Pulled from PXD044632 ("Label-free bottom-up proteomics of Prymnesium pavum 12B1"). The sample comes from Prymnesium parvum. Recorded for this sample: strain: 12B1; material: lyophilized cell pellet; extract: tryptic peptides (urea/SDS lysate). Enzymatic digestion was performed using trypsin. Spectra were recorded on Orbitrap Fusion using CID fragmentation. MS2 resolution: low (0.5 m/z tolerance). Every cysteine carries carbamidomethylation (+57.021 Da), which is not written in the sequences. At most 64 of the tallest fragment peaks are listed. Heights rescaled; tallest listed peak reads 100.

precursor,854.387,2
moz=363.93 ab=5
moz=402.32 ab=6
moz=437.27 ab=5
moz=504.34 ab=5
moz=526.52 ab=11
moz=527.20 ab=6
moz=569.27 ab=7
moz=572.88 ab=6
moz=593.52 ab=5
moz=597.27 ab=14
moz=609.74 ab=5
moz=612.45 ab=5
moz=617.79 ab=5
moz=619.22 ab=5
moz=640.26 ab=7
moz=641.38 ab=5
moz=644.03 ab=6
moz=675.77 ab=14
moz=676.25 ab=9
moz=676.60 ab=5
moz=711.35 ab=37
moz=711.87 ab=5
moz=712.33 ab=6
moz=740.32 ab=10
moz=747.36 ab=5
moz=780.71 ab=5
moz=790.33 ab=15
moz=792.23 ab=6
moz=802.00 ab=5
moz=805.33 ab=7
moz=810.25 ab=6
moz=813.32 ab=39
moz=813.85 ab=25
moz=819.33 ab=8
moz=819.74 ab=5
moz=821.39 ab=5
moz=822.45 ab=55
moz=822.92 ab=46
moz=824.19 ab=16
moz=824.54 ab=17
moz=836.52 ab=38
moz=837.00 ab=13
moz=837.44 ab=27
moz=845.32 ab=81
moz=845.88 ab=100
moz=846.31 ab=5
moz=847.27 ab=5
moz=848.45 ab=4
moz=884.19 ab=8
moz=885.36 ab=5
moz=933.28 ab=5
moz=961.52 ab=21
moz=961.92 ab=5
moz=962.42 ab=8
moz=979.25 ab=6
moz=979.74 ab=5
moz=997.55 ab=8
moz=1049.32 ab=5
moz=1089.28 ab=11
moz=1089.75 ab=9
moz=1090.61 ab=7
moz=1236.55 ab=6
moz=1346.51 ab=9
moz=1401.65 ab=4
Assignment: EVENM(ox)GAHLNAYTSR
How sure: 99%
Modifications: oxidation on M5
Formula: C70H110N22O26S
Theoretical neutral mass: 1706.7682 Da
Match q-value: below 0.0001
Species: Prymnesium parvum
Neutral mass: 1706.759 Da
Stretches of unproven order: Y12-R15
Interpreted peaks: 526.52 y4, 597.27 y5, 619.22 b5, 675.77 y12++, 676.25 b6, 711.35 y6, 740.32 y13++, 747.36 b7, 790.33 y14++, 824.54 y7, 845.32 prec-H2O++, 884.19 b8, 885.36 b8 isotope, 961.52 y8, 997.55 b9, 1089.28 y10, 1236.55 y11